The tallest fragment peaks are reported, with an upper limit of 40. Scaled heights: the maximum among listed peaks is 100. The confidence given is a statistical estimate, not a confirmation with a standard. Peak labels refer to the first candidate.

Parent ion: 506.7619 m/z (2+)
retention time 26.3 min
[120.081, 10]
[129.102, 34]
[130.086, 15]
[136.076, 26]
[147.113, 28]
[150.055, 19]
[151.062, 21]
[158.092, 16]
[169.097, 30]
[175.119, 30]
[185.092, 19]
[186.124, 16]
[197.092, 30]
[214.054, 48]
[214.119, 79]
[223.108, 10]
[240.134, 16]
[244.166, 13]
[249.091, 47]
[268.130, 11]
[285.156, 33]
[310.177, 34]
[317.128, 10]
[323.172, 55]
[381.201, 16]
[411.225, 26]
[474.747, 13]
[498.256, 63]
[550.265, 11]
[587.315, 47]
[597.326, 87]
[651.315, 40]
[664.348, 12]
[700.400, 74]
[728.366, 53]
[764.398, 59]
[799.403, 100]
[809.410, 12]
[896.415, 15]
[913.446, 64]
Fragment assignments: {"129.102": "y1-H2O", "130.086": "y1-NH3", "136.076": "imm Y", "147.113": "y1", "186.124": "a2", "197.092": "b2-NH3", "214.119": "b2", "268.130": "b3-NH3", "285.156": "b3", "310.177": "y2", "317.128": "NAM internal", "411.225": "y3", "498.256": "y4", "597.326": "y5", "728.366": "y6", "799.403": "y7", "896.415": "y8-NH3", "913.446": "y8"}
Matches:
* VNAMVSTYK [almost certain]
Molecular formula: C44H73N11O14S; Calculated monoisotopic mass: 1011.5059 Da; Precursor error: +3.3 ppm; Bonds covered: 8 of 8; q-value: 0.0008; Neutral mass: 1011.509 Da

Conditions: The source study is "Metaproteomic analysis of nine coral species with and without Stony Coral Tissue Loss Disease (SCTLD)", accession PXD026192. The sample: organism: Pseudodiploria strigosa; material: coral nubbin (tissue with skeleton). The digesting enzyme was trypsin. These spectra were measured on Orbitrap Fusion Lumos.